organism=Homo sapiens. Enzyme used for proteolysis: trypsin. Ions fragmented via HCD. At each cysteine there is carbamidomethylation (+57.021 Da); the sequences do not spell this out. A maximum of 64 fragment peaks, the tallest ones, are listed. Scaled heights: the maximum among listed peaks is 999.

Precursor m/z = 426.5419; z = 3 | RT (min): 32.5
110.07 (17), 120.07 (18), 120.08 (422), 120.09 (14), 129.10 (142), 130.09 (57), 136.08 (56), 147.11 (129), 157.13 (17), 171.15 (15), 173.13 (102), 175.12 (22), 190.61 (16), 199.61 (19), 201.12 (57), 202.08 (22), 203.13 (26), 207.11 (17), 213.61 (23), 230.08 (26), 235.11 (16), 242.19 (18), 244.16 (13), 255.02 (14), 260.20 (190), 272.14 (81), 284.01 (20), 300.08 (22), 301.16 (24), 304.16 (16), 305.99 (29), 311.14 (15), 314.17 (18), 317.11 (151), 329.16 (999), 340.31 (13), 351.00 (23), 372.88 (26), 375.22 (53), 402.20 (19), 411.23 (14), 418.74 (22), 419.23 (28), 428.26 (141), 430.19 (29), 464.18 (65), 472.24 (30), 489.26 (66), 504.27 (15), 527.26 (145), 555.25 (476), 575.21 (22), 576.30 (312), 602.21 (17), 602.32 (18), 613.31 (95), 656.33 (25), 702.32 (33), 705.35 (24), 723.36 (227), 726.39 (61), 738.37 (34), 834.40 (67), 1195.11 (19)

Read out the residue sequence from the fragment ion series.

At charge 3+, a precursor m/z of 426.5419 gives a neutral mass of 1276.604 Da.

y series, C-terminal end first, starting from the mass of water plus a proton (19.018):
y1 147.11: +128.09 = K
y2 260.20: +113.09 = L/I
y3 375.22: +115.02 = D
y4 489.26: +114.04 = N
y5 576.30: +87.04 = S
y6 723.36: +147.06 = F
Mass difference, last y ion to MH+: 554.25 = a gap (residues unknown)

Stepping through the b ions from the N-terminus, beginning from a proton (1.007):
b2 272.14: +271.13 = a gap (could be D + R, in either order)
b3 329.16: +57.02 = G
b5 555.25: +226.09 = a gap (could be E + P, in either order)
b6 702.32: +147.07 = F

The steps fix <271.13>G<226.09>FSNDLK, where a mass stands for residues that they leave open. L stands for leucine or isoleucine, which have the same mass.

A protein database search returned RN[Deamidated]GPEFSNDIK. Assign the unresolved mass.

- RN[Deamidated]: calculated 271.128, observed 271.13
- PE: calculated 226.095, observed 226.09
Calculated mass 1276.605 Da; observed 1276.604 Da.

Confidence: 99%
Peak annotations: 147.11 = y1, 260.20 = y2, 375.22 = y3, 489.26 = y4, 576.30 = y5, 723.36 = y6, 272.14 = b2, 329.16 = b3, 213.61 = b4(2+), 555.25 = b5, 702.32 = b6, 129.10 = y1-H2O, 130.09 = y1-NH3, 242.19 = y2-H2O, 472.24 = y4-NH3, 705.35 = y6-H2O, 834.40 = y7-H2O, 311.14 = b3-H2O, 301.16 = a3, 527.26 = a5, 202.08 = internal-SN, 207.11 = internal-FS-CO, 230.08 = internal-ND, 235.11 = internal-FS, 317.11 = internal-SND, 430.19 = internal-SNDI, 464.18 = internal-FSND, 120.08 = imm. F